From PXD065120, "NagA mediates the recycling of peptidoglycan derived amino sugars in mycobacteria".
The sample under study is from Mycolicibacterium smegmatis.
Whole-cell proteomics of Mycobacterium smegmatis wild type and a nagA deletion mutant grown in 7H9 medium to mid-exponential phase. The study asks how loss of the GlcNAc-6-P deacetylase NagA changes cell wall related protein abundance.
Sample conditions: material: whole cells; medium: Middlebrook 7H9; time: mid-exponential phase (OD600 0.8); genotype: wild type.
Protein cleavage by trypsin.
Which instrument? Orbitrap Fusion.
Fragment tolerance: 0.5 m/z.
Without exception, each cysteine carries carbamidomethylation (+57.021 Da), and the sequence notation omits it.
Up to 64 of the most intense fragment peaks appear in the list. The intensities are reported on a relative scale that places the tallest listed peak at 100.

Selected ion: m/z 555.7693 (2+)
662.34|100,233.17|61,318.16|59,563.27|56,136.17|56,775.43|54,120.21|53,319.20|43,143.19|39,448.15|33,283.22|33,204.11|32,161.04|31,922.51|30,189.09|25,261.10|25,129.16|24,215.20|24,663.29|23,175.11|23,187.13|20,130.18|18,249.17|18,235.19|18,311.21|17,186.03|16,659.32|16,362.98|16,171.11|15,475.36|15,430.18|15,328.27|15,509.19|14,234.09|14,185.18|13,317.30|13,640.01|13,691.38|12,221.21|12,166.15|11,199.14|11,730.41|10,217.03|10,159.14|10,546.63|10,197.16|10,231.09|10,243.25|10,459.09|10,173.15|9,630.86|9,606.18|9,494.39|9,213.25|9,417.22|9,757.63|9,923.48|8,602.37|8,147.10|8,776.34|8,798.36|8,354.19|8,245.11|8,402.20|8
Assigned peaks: 147.10 (y1+ +K); 204.11 (y2+ +G); 319.20 (y3+ +D); 448.15 (y4+ +E); 563.27 (y5+ +D); 662.34 (y6+ +V); 775.43 (y7+ +L); 922.51 (y8+ +F); 189.09 (b2+ +ST); 129.16 (y1-H2O+); 187.13 (y2-NH3+); 430.18 (y4-H2O+); 171.11 (b2-H2O+); 318.16 (b3-H2O+); 161.04 (a2+); 120.21 (imm(F)); 776.34 (y7+ iso1); 923.48 (y8+ iso1)
Sequence: STFLVDEDGK
Estimated probability: 0.99
Modified residues: none; Formula: C48H75N11O19; Calculated mass: 1109.5241 Da; Precursor error: -0.0 ppm; Share of listed intensity explained: 46%; Species: Mycolicibacterium smegmatis; Precursor neutral mass: 1109.524 Da; Order taken from the database: S1-T2